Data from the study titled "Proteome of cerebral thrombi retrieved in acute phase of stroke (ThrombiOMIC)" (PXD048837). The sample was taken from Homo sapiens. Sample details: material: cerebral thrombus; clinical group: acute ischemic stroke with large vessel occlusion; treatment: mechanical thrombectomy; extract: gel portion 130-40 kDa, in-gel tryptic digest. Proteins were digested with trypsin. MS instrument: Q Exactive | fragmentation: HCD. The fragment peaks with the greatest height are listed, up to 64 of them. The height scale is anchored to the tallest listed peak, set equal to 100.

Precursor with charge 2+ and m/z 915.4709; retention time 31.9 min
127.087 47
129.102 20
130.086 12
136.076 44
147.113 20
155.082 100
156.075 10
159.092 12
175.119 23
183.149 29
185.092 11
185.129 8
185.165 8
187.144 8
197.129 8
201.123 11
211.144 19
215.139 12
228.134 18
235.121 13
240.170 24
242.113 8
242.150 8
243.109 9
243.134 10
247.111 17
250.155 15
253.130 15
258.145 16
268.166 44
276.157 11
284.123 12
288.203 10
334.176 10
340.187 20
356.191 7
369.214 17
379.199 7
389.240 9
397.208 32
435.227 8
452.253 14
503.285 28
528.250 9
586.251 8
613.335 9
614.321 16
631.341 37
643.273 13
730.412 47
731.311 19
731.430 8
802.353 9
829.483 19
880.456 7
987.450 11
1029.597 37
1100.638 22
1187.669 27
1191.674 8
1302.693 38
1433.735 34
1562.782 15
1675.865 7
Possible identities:
1. GPLEMDSALSVVQNLEK: very strong
Molecular formula: C78H132N20O28S | Precursor error: +1.7 ppm | Share of listed intensity explained: 74% | Bond coverage: 14 of 16 | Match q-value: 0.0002 | From protein: Talin-1 (TLN1, Q9Y490) | Position in protein: 1046-1062 | Residues the ladder does not order: G1-P2, L9-S10
Ion assignments:
127.087 → a2
129.102 → y1-H2O
130.086 → y1-NH3
147.113 → y1
155.082 → b2
183.149 → internal PL-CO
185.129 → internal AL
201.123 → internal LS
211.144 → internal PL
215.139 → internal LE-CO
228.134 → internal VQ
240.170 → a3
243.109 → internal QN
243.134 → internal LE
250.155 → b3-H2O
258.145 → y2-H2O
268.166 → b3
276.157 → y2
340.187 → internal PLE
356.191 → internal QNL
369.214 → a4
379.199 → b4-H2O
389.240 → y3
397.208 → b4
503.285 → y4
528.250 → b5
613.335 → y5-H2O
614.321 → y5-NH3
631.341 → y5
643.273 → b6
730.412 → y6
829.483 → y7
1029.597 → y9
1100.638 → y10
1187.669 → y11
1302.693 → y12
1433.735 → y13
1562.782 → y14
1675.865 → y15